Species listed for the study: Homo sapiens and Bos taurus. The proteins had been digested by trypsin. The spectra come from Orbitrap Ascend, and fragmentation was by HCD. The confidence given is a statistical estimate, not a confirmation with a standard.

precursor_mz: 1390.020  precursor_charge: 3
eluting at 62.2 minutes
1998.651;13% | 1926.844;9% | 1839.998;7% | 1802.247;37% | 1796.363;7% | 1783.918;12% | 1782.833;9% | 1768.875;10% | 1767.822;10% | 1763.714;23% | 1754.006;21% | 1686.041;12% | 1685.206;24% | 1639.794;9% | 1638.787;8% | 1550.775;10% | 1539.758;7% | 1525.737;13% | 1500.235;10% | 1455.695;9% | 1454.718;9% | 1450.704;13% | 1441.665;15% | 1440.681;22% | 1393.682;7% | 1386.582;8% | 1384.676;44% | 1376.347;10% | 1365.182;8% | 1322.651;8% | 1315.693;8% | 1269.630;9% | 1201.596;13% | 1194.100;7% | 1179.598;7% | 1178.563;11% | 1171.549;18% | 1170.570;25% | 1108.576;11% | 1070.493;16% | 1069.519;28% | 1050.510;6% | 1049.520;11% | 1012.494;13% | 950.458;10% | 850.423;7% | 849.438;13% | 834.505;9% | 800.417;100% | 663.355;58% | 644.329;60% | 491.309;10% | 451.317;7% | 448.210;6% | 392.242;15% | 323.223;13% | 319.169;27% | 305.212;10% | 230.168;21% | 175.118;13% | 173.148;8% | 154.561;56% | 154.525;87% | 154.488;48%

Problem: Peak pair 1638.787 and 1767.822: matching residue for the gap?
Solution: Gap of 129.035 observed, consistent with residue mass 129.043 for glutamate (E).

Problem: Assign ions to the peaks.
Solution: 175.12 is y1, 319.17 is y3, 448.21 is y4, 644.33 is y6, 800.42 is y8, 1012.49 is y10, 1069.52 is y11, 1170.57 is y12, 1269.63 is y13, 1454.72 is y15, 1525.74 is y16, 1782.83 is y19, 392.24 is b1, 491.31 is b2, 663.36 is b4, 849.44 is b6, 950.46 is b7, 1049.52 is b8, 1178.56 is b9, 1440.68 is b11, 1539.76 is b12, 1638.79 is b13, 1767.82 is b14, 1384.68 is b22-NH3²⁺, 305.21 is cleaved tag, 1639.79 is b13 isotope

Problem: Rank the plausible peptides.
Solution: {"[TMTpro]-SVGDGETVEFDVVEGEK[TMTpro]GAEAANVTGPDGVPVEGSR": "near certain, 99%"}

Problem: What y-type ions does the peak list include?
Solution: y1, y3, y4, y6, y8, y10, y11, y12, y13, y15, y16 and y19.